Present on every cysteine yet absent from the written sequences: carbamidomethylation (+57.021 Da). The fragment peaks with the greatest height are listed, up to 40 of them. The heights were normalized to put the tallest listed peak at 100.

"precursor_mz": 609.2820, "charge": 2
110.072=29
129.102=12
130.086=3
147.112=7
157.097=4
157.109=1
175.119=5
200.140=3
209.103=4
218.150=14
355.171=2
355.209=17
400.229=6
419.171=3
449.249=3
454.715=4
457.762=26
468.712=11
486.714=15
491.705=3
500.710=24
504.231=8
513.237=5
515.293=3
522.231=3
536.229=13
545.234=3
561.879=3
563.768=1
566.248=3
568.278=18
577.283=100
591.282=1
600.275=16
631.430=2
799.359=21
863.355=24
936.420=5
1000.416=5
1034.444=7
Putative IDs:
#1 RM(ox)DEISDHAK (confidence 90%)
Molecular formula: C48H80N16O19S
Calculated mass: 1216.5506 Da
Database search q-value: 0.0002
Protein: Eukaryotic translation initiation factor 5 (Eif5, P59325)
Position in protein: 213-222
Species: Mus musculus
Peaks accounted for:
110.072=29 (immonium H)
129.102=12 (y1-H2O)
130.086=3 (y1-NH3)
147.112=7 (y1)
157.097=4 (?)
157.109=1 (?)
175.119=5 (?)
200.140=3 (y2-H2O)
209.103=4 (?)
218.150=14 (y2)
355.171=2 (b3-CH4SO)
355.209=17 (y3)
400.229=6 (?)
419.171=3 (b3)
449.249=3 (?)
454.715=4 (?)
457.762=26 (?)
468.712=11 (?)
486.714=15 (?)
491.705=3 (b8-H2O 2+)
500.710=24 (b8 2+)
504.231=8 (?)
513.237=5 (?)
515.293=3 (?)
522.231=3 (y9-H2O 2+)
536.229=13 (b9 2+)
545.234=3 (?)
561.879=3 (?)
563.768=1 (?)
566.248=3 (?)
568.278=18 (?)
577.283=100 (parent-CH4SO 2+)
591.282=1 (?)
600.275=16 (parent-H2O 2+)
631.430=2 (?)
799.359=21 (b7-CH4SO)
863.355=24 (b7)
936.420=5 (b8-CH4SO)
1000.416=5 (b8)
1034.444=7 (?)

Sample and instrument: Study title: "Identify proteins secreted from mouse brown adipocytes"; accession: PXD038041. The sample comes from Mus musculus. Experimental condition: strain: immortalized brown preadipocytes; material: conditioned medium of differentiated brown adipocytes; medium: serum-free medium, 24 h; extract: 3-kDa concentrated secreted proteins, in-gel tryptic digest. Proteins were cut into peptides with trypsin. Spectra from Q Exactive.